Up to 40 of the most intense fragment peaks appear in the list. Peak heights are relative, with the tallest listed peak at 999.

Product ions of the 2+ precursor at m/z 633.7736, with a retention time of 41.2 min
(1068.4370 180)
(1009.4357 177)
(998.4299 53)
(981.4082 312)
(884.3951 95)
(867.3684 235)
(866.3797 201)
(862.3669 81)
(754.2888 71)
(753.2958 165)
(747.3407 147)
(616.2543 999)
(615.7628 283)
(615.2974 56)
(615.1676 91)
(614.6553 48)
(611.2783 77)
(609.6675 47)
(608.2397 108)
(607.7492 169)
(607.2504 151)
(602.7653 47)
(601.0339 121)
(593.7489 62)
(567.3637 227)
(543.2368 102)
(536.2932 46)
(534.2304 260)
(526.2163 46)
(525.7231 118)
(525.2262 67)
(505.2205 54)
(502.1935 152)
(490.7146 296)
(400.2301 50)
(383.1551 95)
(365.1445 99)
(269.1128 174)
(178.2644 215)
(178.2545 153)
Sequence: QEFDNHINSY
Posterior probability: 99%
PTMs: none
Elemental formula: C55H75N15O20
Error: +1.1 ppm
Share of listed intensity explained: 47%
Bond coverage: 6 of 9
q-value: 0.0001
Measured neutral mass: 1265.533 Da
Interpreted peaks: 269.11 y2+; 365.14 y3-H2O+; 383.16 y3+; 490.71 b8-H2O++; 502.19 b4-H2O+; 505.22 y8++; 534.23 b9-H2O++; 543.24 b9++; 747.34 y6+; 753.30 b6-H2O+; 862.37 y7+; 866.38 b7-H2O+; 867.37 b7-NH3+; 884.40 b7+; 981.41 b8-NH3+; 998.43 b8+; 1009.44 y8+; 1068.44 b9-NH3+

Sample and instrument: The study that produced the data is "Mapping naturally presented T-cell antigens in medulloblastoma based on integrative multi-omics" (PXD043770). The sample was prepared from Homo sapiens. Sample conditions: material: brain tumor tissue; clinical group: medulloblastoma; extract: HLA class I immunoprecipitation (W6/32). Protease: none. The fragmentation method was CID, and the measurements were made on Orbitrap Fusion Lumos.